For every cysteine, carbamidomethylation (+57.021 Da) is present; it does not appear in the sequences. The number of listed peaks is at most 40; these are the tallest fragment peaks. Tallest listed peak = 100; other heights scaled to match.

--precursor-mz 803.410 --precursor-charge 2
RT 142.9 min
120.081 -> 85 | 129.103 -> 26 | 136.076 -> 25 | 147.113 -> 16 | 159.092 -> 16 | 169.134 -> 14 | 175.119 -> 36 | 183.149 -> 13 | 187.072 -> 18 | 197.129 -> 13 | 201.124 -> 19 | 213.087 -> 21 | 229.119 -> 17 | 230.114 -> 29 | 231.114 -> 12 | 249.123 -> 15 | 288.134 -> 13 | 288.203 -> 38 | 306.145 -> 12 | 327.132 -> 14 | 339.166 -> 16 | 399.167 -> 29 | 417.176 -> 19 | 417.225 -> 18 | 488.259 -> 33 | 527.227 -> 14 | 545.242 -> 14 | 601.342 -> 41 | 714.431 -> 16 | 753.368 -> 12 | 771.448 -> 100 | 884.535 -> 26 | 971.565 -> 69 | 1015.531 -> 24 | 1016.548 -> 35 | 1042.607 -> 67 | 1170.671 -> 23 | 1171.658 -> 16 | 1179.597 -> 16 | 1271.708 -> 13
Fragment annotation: 120.081 (imm. F); 175.119 (y1); 187.072 (b2); 201.124 (int SL); 230.114 (int TQ); 231.114 (int FT-H2O); 249.123 (int FT); 306.145 (a3); 417.176 (b4-H2O); 417.225 (y3); 488.259 (y4); 545.242 (b5-H2O); 601.342 (y5); 714.431 (y6); 771.448 (y7); 884.535 (y8); 971.565 (y9); 1042.607 (y10); 1170.671 (y11); 1271.708 (y12)
Ranked matches:
1. EGFTQASLGLLANQR at M+1 (90%)
PTMs: none
Chemical formula: C69H113N21O23
Cleavages seen: 12 of 14
Organism: Homo sapiens
Residues the ladder does not order: E1-G2, N13-Q14

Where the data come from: Source organism: Homo sapiens. Sample conditions: material: colon mucosa biopsy (sigmoid); clinical group: healthy control; method: nanoLC C18, Q Exactive Plus, positive DDA, label-free. Enzymatic digestion was performed using trypsin. The peptide ions were fragmented by HCD.